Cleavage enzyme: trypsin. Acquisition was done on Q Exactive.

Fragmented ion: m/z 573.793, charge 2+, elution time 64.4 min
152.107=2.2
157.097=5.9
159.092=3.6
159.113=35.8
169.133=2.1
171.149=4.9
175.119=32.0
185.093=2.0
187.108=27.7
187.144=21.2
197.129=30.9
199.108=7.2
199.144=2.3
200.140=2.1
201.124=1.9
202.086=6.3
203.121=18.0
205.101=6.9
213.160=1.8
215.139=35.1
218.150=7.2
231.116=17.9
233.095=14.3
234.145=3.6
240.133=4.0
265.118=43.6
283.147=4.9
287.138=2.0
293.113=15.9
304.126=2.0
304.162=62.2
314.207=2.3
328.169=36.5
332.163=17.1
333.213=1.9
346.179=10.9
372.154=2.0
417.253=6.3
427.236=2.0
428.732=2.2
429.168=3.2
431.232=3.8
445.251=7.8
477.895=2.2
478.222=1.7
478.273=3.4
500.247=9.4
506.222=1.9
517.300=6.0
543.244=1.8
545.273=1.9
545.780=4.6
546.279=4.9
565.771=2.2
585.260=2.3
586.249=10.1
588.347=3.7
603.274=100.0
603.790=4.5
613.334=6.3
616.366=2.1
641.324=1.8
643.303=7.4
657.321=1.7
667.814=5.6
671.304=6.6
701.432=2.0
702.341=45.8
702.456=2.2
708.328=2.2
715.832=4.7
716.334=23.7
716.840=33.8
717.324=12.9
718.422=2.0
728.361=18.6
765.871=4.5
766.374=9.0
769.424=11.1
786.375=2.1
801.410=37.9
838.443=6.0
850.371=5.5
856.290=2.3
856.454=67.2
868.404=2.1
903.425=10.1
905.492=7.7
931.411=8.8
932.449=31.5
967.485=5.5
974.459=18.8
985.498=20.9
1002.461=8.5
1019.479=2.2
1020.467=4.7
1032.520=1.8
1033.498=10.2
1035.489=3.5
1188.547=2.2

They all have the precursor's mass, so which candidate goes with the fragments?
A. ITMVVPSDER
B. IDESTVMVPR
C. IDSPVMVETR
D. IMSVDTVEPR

Best fit: A
b and y ion matches: 11 for A, 2 for B, 3 for C and 4 for D.

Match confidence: 0.99
Fragment ions: {"157.097": "int. PS-CO", "171.149": "int. VV-CO", "175.119": "y1", "185.093": "int. PS", "187.144": "a2", "197.129": "b2-H2O", "199.144": "int. VV", "203.121": "int. MV-CO", "205.101": "int. TM-CO", "215.139": "b2", "231.116": "int. MV", "233.095": "int. TM", "287.138": "y2-NH3", "304.162": "y2", "328.169": "b3-H2O", "332.163": "int. TMV", "346.179": "b3", "417.253": "a4", "427.236": "b4-H2O", "431.232": "int. TMVV", "445.251": "b4", "506.222": "y4", "585.260": "y5-H2O", "586.249": "y5-NH3", "603.274": "y5", "702.341": "y6", "801.410": "y7", "932.449": "y8", "1033.498": "y9"}